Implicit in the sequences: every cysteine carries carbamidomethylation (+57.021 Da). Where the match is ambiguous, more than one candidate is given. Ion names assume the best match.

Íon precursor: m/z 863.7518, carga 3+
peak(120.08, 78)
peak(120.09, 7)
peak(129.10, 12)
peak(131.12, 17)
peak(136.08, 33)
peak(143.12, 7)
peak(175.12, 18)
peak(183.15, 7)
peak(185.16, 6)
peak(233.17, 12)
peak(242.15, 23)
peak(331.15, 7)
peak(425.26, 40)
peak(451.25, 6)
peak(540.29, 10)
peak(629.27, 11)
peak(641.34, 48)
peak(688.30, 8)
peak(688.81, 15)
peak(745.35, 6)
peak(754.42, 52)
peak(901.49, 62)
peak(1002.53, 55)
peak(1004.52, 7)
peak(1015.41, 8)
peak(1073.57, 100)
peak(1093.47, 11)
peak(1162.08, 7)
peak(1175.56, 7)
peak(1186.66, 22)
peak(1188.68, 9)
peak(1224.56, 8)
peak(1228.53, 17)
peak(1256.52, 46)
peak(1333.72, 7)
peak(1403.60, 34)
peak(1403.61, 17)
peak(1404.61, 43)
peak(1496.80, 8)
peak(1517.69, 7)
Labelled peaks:
mz,ion
175.12,y(1) +R
425.26,y(3) +HI
540.29,y(4) +D
641.34,y(5) +T
754.42,y(6) +I
901.49,y(7) +F
451.25,y(7)(2+)
1002.53,y(8) +T
1073.57,y(9) +A
1186.66,y(10) +I
1333.72,y(11) +F
1496.80,y(12) +Y
242.15,b(2) +LQ
1093.47,b(9)
1256.52,b(10) +Y
1403.60,b(11) +F
688.30,b(6)-H2O
1228.53,a(10)
120.08,F immonium
136.08,Y immonium
Potential peptides:
  LQEGYDHSYYFIATFITDHIR (0.99)
Mods: none; Molecular formula: C121H169N29O35; Monoisotopic mass: 2588.2336 Da; Error: -0.0 ppm; Cleavages seen: 12 of 20; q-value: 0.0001; Protein's organism: Homo sapiens; Order taken from the database: L1-Q2, E3-Y9, H19-I20

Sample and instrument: The sample is from Homo sapiens. Protein digestion was performed with trypsin.